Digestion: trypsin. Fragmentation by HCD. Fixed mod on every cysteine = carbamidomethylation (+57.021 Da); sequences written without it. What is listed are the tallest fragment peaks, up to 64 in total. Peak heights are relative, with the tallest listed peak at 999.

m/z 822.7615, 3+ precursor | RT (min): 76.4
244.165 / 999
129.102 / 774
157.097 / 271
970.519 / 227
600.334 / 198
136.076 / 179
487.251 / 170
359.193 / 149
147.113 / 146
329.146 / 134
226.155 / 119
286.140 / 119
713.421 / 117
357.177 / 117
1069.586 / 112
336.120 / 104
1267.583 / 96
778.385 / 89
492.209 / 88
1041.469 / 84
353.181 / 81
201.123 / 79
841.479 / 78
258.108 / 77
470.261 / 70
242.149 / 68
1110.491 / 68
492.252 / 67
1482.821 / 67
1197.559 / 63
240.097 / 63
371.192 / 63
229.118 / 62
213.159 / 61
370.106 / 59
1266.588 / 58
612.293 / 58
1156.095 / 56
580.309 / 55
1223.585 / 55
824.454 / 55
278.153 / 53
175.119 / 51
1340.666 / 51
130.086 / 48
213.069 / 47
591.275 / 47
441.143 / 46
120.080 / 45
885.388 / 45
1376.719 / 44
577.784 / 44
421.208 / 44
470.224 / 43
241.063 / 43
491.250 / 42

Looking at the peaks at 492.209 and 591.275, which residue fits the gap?
The peaks are 99.066 apart, matching valine (V) with residue mass 99.068.

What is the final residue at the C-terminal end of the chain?
Lysine (K).

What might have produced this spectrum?
* [Carbamyl]-IGDYVQQHGGVSLVEQLLQDPK	0.99

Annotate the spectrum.
129.102 a1, 130.086 y1-NH3, 136.076 Imm-Y, 147.113 y1, 157.097 b1, 201.123 int(SL), 213.159 int(LV), 226.155 y2-H2O, 229.118 int(VE), 240.097 int(EQ-H2O), 242.149 int(QL), 244.165 y2, 258.108 int(EQ), 329.146 b3, 336.120 int(GDY), 353.181 int(EQL-H2O), 357.177 int(VEQ), 359.193 y3, 371.192 int(EQL), 470.224 y4-NH3, 470.261 int(LVEQ), 487.251 y4, 492.209 b4, 591.275 b5, 600.334 y5, 713.421 y6, 824.454 y7-NH3, 841.479 y7, 970.519 y8, 1041.469 b9, 1069.586 y9, 1197.559 b11, 1266.588 b12-H2O, 1482.821 y14